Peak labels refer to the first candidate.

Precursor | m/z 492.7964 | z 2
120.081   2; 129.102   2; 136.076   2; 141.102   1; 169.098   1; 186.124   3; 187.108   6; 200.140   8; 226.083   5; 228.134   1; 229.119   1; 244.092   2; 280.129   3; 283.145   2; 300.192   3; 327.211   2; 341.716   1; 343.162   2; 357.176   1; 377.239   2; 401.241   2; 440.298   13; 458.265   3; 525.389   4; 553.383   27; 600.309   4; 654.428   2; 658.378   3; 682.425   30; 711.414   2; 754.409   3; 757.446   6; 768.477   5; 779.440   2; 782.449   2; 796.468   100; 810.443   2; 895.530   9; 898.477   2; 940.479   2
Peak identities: 658.378 is y6, 757.446 is y7 +V, 327.211 is b3 +RAV, 440.298 is b4 +L, 553.383 is b5 +I, 682.425 is b6 +E, 341.716 is b6²⁺, 796.468 is b7 +N, 895.530 is b8 +V, 779.440 is b7-NH3, 525.389 is a5, 654.428 is a6, 768.477 is a7, 226.083 is int. EN-H2O, 244.092 is int. EN, 343.162 is int. ENV, 357.176 is int. IEN
Candidates:
#1 RAVLIENVA (99%)
Matched intensity: 78%
Backbone bonds with an ion: 7 of 8
Protein's organism: Homo sapiens
Neutral mass: 983.578 Da
Residues the ladder does not order: R1-A2

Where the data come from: The sample under study is from Homo sapiens. Experimental condition: material: primary tumor tissue (large intestine); clinical group: mucinous adenocarcinoma; extract: HLA class I peptides (W6/32 immunoprecipitation). Note that the peptides were measured with no protease digestion. Instrument | Orbitrap Ascend.